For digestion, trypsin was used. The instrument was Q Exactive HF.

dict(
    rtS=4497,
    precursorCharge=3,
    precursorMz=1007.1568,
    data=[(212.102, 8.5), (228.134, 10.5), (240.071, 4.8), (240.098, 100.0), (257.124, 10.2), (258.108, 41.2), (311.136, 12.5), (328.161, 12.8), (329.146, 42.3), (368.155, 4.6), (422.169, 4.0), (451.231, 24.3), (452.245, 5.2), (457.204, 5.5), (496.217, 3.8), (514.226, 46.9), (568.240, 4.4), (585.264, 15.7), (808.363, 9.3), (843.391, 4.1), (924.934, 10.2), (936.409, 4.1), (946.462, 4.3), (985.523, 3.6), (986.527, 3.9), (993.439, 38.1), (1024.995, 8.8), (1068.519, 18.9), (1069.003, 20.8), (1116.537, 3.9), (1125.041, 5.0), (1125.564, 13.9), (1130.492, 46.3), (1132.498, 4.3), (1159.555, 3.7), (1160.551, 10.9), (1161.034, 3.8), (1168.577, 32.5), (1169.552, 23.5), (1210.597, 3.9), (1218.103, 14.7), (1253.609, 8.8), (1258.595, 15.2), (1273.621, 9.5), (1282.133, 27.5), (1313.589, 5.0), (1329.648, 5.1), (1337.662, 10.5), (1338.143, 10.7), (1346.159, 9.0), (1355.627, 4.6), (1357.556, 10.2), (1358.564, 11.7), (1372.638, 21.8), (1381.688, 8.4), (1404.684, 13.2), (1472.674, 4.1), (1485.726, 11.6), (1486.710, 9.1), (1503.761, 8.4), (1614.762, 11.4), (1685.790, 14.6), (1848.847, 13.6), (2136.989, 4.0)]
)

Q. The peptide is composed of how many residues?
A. Length: 27 residues.

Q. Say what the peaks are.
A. {"451.231": "y3", "808.363": "y6", "936.409": "y7", "993.439": "y8", "1130.492": "y9", "1258.595": "y10", "1372.638": "y11", "1485.726": "y12", "1614.762": "y13", "1685.790": "y14", "1848.847": "y15", "924.934": "y15(2+)", "1024.995": "y17(2+)", "1068.519": "y18(2+)", "1125.041": "y19(2+)", "1168.577": "y20(2+)", "1218.103": "y21(2+)", "1253.609": "y22(2+)", "1282.133": "y23(2+)", "1346.159": "y24(2+)", "1381.688": "y25(2+)", "258.108": "b2", "329.146": "b3", "457.204": "b4", "514.226": "b5", "585.264": "b6", "1355.627": "y11-NH3", "1116.537": "y19-NH3(2+)", "1159.555": "y20-H2O(2+)", "1273.621": "y23-NH3(2+)", "1337.662": "y24-NH3(2+)", "240.098": "b2-H2O", "311.136": "b3-H2O", "496.217": "b5-H2O", "568.240": "b6-NH3", "228.134": "int. LN", "257.124": "int. AQG", "328.161": "int. QAQ"}

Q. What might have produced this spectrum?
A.
#1 (ac)-SQAQGAVSLSSLYAELNKHGQNQDFER, very strong

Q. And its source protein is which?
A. Signal recognition particle subunit SRP72 (DPMN_163156, A0A9D4IUX8), residues 2 to 28.

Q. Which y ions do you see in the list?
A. y3, y6, y7, y8, y9, y10, y11, y12, y13, y14, y15, y17, y18, y19, y20, y21, y22, y23, y24 and y25.

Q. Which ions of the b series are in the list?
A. b2, b3, b4, b5 and b6.

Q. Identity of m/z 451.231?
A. m/z 451.231 = y3; the last 3 residues (FER), charge 1+.